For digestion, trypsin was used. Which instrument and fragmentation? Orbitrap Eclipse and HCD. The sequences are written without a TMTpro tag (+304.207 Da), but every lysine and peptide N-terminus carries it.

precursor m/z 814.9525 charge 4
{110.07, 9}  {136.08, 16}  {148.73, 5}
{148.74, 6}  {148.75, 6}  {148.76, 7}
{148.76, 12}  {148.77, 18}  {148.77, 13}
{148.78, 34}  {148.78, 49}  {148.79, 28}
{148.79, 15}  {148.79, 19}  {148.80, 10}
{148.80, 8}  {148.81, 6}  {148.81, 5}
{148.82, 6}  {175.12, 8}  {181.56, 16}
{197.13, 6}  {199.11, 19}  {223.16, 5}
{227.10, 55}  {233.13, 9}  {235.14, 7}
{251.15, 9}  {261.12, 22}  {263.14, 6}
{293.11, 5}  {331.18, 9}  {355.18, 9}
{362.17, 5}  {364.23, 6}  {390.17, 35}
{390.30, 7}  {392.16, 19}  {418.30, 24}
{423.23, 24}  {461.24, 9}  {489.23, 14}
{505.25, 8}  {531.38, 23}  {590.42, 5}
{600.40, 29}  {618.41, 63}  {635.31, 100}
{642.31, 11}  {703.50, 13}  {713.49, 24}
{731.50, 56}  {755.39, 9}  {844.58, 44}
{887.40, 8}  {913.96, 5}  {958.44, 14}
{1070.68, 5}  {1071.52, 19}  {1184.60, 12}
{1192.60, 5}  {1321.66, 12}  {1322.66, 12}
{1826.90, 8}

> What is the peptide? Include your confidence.
LLSLLPEYVVPYMIHLLAHDPDFTR
ID confidence: 0.99

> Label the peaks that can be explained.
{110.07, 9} [immonium H]  {136.08, 16} [immonium Y]  {148.73, 5} [none]
{148.74, 6} [none]  {148.75, 6} [none]  {148.76, 7} [none]
{148.76, 12} [none]  {148.77, 18} [none]  {148.77, 13} [none]
{148.78, 34} [none]  {148.78, 49} [none]  {148.79, 28} [none]
{148.79, 15} [none]  {148.79, 19} [none]  {148.80, 10} [none]
{148.80, 8} [none]  {148.81, 6} [none]  {148.81, 5} [none]
{148.82, 6} [none]  {175.12, 8} [y1]  {181.56, 16} [none]
{197.13, 6} [int. VP]  {199.11, 19} [int. PE-CO]  {223.16, 5} [int. IH-CO]
{227.10, 55} [int. PE]  {233.13, 9} [none]  {235.14, 7} [int. YV-CO]
{251.15, 9} [int. IH]  {261.12, 22} [y4-NH3++]  {263.14, 6} [int. YV]
{293.11, 5} [int. EY]  {331.18, 9} [none]  {355.18, 9} [none]
{362.17, 5} [none]  {364.23, 6} [int. IHL]  {390.17, 35} [int. PEY]
{390.30, 7} [a1]  {392.16, 19} [int. PYM]  {418.30, 24} [b1]
{423.23, 24} [y3]  {461.24, 9} [none]  {489.23, 14} [int. PEYV]
{505.25, 8} [int. PYMI]  {531.38, 23} [b2]  {590.42, 5} [a3]
{600.40, 29} [b3-H2O]  {618.41, 63} [b3]  {635.31, 100} [y5]
{642.31, 11} [int. PYMIH]  {703.50, 13} [a4]  {713.49, 24} [b4-H2O]
{731.50, 56} [b4]  {755.39, 9} [int. PYMIHL]  {844.58, 44} [b5]
{887.40, 8} [y7]  {913.96, 5} [none]  {958.44, 14} [y8]
{1070.68, 5} [b7]  {1071.52, 19} [y9]  {1184.60, 12} [y10]
{1192.60, 5} [none]  {1321.66, 12} [y11]  {1322.66, 12} [y11 isotope]
{1826.90, 8} [none]

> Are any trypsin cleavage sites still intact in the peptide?
None were missed.

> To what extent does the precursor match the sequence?
The calculated m/z comes out at 814.9495, for an error of +3.6 ppm.

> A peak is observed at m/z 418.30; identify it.
The ion at m/z 418.30 is b1, corresponding to the first residue (L), charge 1+.